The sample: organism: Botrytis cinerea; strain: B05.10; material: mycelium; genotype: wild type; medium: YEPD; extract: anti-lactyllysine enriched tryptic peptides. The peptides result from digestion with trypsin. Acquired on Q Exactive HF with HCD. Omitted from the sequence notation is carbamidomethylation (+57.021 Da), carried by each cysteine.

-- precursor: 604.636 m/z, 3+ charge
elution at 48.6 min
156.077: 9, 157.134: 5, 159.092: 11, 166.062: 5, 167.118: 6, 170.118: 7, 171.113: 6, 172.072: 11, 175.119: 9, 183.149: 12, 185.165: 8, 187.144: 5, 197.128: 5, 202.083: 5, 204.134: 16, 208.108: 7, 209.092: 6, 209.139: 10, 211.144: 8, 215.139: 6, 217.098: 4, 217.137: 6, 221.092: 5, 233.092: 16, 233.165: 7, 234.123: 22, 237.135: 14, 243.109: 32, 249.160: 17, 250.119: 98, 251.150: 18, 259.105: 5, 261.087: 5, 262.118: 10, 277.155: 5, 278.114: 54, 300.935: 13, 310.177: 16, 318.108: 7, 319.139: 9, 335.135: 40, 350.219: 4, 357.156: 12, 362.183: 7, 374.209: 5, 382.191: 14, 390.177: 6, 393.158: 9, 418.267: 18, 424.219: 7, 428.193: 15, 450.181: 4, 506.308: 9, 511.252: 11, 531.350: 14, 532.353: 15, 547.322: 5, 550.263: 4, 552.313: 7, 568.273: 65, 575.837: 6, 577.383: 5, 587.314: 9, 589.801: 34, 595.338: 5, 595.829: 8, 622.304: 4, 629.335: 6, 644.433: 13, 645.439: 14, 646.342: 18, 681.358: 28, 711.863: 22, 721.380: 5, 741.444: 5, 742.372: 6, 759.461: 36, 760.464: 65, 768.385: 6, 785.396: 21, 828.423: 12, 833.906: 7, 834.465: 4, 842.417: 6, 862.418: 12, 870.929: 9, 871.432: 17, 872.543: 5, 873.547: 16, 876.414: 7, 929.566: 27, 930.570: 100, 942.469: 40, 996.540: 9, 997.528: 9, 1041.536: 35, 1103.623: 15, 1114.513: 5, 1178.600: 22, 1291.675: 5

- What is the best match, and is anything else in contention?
  AGNFMIHVNFLGSNYK (near certain, 99%)

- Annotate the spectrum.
  243.109: b3 | 259.105: internal GSN | 310.177: y2 | 319.139: internal GNF | 350.219: internal IHV | 362.183: a4 | 382.191: internal MIH | 390.177: b4 | 393.158: internal NFM | 424.219: y3 | 450.181: internal GNFM | 511.252: y4 | 550.263: y5-H2O | 568.273: y5 | 589.801: y10^2+ | 646.342: y11^2+ | 681.358: y6 | 711.863: y12^2+ | 785.396: y13^2+ | 828.423: y7 | 833.906: y14-NH3^2+ | 842.417: y14^2+ | 862.418: y15-NH3^2+ | 870.929: y15^2+ | 871.432: y15^2+ M+1 | 942.469: y8 | 1041.536: y9 | 1114.513: b10-NH3 | 1178.600: y10 | 1291.675: y11

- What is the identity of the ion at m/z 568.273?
  Identity of m/z 568.273: y5 - the last 5 residues (GSNYK), charge 1+.

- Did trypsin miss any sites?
  None.

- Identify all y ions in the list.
  y2, y3, y4, y5, y6, y7, y8, y9, y10, y11, y12, y13, y14 and y15.